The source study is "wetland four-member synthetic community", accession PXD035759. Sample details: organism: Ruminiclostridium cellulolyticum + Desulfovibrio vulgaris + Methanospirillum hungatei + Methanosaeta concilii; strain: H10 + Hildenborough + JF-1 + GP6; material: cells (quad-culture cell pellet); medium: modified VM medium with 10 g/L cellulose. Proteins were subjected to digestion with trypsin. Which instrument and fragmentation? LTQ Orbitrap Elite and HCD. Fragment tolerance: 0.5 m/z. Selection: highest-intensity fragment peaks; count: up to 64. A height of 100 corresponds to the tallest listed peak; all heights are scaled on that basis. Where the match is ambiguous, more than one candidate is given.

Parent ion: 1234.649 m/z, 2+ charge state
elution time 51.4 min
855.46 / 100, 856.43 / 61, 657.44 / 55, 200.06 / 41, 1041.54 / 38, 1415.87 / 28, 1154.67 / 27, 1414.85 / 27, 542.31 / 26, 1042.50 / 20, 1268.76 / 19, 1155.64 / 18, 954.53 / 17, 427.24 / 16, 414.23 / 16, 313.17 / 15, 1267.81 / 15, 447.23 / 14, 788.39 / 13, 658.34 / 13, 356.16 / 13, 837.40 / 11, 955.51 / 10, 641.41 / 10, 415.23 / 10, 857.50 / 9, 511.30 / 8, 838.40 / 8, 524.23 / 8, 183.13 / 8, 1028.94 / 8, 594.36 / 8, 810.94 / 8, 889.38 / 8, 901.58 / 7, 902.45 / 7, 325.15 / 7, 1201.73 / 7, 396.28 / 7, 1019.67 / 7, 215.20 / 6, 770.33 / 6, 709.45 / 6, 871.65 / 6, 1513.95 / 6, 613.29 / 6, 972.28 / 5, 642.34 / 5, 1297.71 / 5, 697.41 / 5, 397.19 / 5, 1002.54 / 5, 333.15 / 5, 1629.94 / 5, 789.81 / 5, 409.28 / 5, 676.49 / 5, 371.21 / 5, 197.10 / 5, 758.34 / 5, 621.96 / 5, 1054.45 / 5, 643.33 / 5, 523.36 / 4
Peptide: AQLTPEEADVFIISVPTPINADK
How sure: near certain, 99%
Molecular formula: C111H178N26O37
Calculated monoisotopic mass: 2467.2846 Da
Bond coverage: 15 of 22
From protein: Nucleotide sugar dehydrogenase (Ccel_2929, B8I8C3)
Position in protein: 73-95
Protein's organism: Ruminiclostridium cellulolyticum
Order taken from the database: A1-Q2, E6-D9, P18-I19, A21-K23
Fragment matches: y8 855.46 | y8 iso1 856.43 | y6 657.44 | b2 200.06 | y10 1041.54 | y13 iso1 1415.87 | y11 1154.67 | y13 1414.85 | y5-H2O 542.31 | y10 iso1 1042.50 | y11 iso1 1155.64 | y9 954.53 | b4 414.23 | b3 313.17 | y12 1267.81 | y4 447.23 | y6 iso1 658.34 | y8-H2O 837.40 | b5 511.30 | b2-NH3 183.13 | b11 1201.73 | b4-H2O 396.28 | y14 1513.95 | b12-NH3 1297.71 | y3 333.15 | y7 758.34 | b10 1054.45